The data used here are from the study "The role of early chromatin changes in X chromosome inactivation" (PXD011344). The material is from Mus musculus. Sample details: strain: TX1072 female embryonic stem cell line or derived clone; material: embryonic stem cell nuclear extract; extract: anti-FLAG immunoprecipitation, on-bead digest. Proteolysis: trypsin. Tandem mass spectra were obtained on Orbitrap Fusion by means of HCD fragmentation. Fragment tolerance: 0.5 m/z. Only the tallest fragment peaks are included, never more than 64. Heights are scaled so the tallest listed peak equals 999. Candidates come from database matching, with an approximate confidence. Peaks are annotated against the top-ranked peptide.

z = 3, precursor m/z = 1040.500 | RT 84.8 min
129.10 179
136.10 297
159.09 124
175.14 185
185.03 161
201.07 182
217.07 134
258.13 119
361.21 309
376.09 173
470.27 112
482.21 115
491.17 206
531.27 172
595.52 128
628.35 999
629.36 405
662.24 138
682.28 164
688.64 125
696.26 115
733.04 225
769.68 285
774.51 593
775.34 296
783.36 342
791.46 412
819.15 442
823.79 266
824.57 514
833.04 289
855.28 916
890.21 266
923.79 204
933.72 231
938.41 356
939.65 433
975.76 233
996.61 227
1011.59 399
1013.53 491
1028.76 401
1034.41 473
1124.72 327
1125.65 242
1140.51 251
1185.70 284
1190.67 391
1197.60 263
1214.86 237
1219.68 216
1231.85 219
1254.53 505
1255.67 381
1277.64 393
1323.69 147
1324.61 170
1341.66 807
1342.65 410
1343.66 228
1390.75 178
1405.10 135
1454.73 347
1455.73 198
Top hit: no confident match
Precursor neutral mass: 3118.478 Da